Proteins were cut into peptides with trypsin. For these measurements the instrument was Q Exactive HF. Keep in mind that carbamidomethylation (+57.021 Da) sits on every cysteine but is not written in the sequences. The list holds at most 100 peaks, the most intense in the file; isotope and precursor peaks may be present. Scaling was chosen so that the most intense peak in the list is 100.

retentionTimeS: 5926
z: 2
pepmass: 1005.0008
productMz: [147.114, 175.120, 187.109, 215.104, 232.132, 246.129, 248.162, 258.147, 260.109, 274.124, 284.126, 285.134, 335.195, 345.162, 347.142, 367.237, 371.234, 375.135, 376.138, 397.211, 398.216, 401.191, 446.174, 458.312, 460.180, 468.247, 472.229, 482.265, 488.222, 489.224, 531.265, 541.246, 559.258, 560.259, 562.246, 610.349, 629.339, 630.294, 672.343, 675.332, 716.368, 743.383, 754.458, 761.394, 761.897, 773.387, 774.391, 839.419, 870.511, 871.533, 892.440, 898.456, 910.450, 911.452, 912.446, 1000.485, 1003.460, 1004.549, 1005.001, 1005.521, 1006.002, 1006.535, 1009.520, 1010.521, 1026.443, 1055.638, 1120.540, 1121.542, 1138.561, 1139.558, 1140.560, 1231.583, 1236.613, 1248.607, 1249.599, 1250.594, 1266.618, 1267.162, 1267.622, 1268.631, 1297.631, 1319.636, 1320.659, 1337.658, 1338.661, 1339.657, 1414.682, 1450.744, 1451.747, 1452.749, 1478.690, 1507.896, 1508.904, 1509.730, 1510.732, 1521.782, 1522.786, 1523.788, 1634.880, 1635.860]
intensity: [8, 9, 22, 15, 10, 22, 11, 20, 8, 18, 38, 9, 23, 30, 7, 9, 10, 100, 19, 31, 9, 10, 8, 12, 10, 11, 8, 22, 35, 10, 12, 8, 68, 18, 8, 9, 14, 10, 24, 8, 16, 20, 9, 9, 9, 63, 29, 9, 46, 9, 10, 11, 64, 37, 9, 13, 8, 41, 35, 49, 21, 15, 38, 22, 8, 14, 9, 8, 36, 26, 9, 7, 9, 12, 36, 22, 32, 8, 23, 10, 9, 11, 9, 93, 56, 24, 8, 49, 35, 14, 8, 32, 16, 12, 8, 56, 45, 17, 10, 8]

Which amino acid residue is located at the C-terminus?
K (lysine).

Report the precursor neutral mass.
The expression (m/z − 1.00728) × 2 evaluates to 2007.987 Da.

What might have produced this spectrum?
DVCIALAQEVHGSFFSTK
ID confidence: very high, 99%

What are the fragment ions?
147.114 (y1); 187.109 (a2); 215.104 (b2); 246.129 (internal CI-CO); 248.162 (y2); 260.109 (internal VC); 274.124 (internal CI); 335.195 (y3); 345.162 (internal CIA); 347.142 (a3); 375.135 (b3); 376.138 (b3 13C); 482.265 (y4); 488.222 (b4); 489.224 (b4 13C); 531.265 (a5); 541.246 (b5-H2O); 559.258 (b5); 560.259 (b5 13C); 629.339 (y5); 672.343 (b6); 716.368 (y6); 743.383 (b7); 761.394 (y14 2+); 761.897 (y14 2+ 13C); 773.387 (y7); 774.391 (y7 13C); 892.440 (y8-H2O); 910.450 (y8); 911.452 (y8 13C); 1000.485 (b9); 1005.001 (precursor 2+); 1009.520 (y9); 1010.521 (y9 13C); 1138.561 (y10); 1139.558 (y10 13C); 1140.560 (y10 13C2); 1236.613 (b11); 1248.607 (y11-H2O); 1249.599 (y11-NH3); 1250.594 (y11-NH3 13C); 1266.618 (y11); 1267.622 (y11 13C); 1268.631 (y11 13C2); 1319.636 (y12-H2O); 1337.658 (y12); 1338.661 (y12 13C); 1339.657 (y12 13C2); 1450.744 (y13); 1451.747 (y13 13C); 1452.749 (y13 13C2); 1509.730 (b14-H2O); 1510.732 (b14-H2O 13C); 1521.782 (y14); 1522.786 (y14 13C); 1523.788 (y14 13C2); 1634.880 (y15)

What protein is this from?
Putative apolipophorin (A0A4D5RJ09, Ixodes scapularis), residues 592 to 609 (shared; other genes: 1).

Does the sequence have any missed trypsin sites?
Zero missed sites.

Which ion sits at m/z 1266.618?
The peak at m/z 1266.618 comes from y11, that is, the last 11 residues (QEVHGSFFSTK), charge 1+.

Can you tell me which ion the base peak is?
The peak at m/z 375.135 is b3: the first 3 residues (DVC), charge 1+.